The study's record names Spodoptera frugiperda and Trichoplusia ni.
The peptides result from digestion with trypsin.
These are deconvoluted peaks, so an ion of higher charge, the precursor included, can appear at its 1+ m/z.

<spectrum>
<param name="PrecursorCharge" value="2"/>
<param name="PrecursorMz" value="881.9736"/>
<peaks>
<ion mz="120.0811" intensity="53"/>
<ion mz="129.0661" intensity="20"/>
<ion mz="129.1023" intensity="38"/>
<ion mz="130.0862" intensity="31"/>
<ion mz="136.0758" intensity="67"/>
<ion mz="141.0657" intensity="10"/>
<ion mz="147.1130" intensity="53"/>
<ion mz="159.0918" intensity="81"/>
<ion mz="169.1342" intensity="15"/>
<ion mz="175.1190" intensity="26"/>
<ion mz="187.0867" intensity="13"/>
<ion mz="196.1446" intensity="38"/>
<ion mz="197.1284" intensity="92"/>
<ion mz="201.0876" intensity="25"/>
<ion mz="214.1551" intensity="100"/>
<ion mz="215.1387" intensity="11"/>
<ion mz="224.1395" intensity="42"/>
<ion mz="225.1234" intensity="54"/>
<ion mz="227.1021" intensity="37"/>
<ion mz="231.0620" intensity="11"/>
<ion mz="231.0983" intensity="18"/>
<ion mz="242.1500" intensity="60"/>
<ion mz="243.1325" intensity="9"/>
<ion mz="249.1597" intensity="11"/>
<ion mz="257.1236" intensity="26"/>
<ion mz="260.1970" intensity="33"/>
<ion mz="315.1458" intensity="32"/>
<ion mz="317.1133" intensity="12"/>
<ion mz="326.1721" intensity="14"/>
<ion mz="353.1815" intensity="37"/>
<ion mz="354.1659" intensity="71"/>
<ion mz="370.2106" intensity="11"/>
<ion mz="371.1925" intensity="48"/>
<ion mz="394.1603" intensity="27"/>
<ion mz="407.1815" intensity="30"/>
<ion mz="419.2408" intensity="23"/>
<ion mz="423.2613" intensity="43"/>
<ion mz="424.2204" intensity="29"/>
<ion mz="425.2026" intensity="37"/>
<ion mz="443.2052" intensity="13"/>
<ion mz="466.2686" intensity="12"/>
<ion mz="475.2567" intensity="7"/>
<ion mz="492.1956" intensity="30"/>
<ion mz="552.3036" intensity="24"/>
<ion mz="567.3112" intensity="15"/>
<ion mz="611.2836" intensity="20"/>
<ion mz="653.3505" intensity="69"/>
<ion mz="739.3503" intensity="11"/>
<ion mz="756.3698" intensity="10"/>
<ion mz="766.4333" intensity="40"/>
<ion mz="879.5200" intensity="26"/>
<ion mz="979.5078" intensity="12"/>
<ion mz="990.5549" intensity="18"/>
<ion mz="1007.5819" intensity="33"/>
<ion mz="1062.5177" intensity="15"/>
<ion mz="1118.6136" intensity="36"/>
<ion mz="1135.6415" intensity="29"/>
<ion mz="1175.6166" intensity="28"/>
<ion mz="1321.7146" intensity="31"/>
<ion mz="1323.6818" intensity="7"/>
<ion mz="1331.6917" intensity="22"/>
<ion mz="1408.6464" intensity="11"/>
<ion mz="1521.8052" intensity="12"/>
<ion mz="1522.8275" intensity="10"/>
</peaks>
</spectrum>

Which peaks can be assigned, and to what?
{"y1-H2O": 129.1023, "y1-NH3": 130.0862, "Imm-Y": 136.0758, "y1": 147.1130, "Imm-W": 159.0918, "int IT-H2O": 197.1284, "int EA": 201.0876, "a2": 214.1551, "int IT": 215.1387, "b2-H2O": 224.1395, "b2-NH3": 225.1234, "int TE": 231.0983, "b2": 242.1500, "int LE": 243.1325, "int QQ": 257.1236, "y2": 260.1970, "int WQ": 315.1458, "b3-H2O": 353.1815, "b3-NH3": 354.1659, "int QQL": 370.2106, "b3": 371.1925, "int TEY": 394.1603, "y3": 423.2613, "b4-H2O": 424.2204, "b4-NH3": 425.2026, "int WQQ": 443.2052, "y4": 552.3036, "b5-NH3": 611.2836, "y5": 653.3505, "b6": 756.3698, "y6": 766.4333, "y7": 879.5200, "b8-H2O": 979.5078, "y8-NH3": 990.5549, "y8": 1007.5819, "y9-NH3": 1118.6136, "y9": 1135.6415, "y10": 1321.7146, "y12": 1521.8052}

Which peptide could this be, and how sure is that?
QLEAWQQLITEYLK
Estimated confidence: 99%

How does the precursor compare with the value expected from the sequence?
That is an error of +1.4 ppm, since the calculated m/z is 881.9723.

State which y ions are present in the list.
y1, y2, y3, y4, y5, y6, y7, y8, y9, y10 and y12.